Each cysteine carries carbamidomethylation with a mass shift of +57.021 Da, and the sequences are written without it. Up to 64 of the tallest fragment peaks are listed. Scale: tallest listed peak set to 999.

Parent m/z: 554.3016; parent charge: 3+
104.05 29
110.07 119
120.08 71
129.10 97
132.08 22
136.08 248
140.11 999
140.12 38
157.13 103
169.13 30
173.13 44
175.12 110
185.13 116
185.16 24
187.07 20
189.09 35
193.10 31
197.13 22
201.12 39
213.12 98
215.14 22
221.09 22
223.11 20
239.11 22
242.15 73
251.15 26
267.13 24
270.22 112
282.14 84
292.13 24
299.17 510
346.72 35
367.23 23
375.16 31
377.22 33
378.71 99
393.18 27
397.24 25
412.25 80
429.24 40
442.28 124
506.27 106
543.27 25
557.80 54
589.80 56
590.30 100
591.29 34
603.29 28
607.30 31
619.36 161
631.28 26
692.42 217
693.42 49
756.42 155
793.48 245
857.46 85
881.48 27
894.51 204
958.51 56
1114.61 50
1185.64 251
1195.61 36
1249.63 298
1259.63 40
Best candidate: NK(+56.03)IAGYTTHLM(+15.99)K(+56.03)R - 90%
Calculated monoisotopic mass: 1659.8767 Da
Bond coverage: 9 of 12
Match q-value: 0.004
Observed mass: 1659.883 Da
Residues whose order the peaks leave open: N1-K2, G5-Y6, M11-K12
Ions assigned: 104.05 is M immonium, 110.07 is H immonium, 136.08 is Y immonium, 175.12 is y1, 242.15 is b4²⁺, 282.14 is b2-NH3, 292.13 is int(AGY), 299.17 is b2, 346.72 is y5-CH4SO²⁺, 378.71 is y5²⁺, 393.18 is int(AGYT), 412.25 is b3, 429.24 is y6²⁺, 442.28 is y3-CH4SO, 506.27 is y3, 557.80 is y9-CH4SO²⁺, 589.80 is y9²⁺, 619.36 is y4, 756.42 is y5, 857.46 is y6, 894.51 is y7-CH4SO, 958.51 is y7, 1185.64 is y10-CH4SO, 1249.63 is y10

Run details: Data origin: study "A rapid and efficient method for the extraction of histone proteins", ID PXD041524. The sample material stems from Saccharomyces cerevisiae. Proteins were digested with trypsin. The mass spectrometer used for acquisition was Q Exactive HF.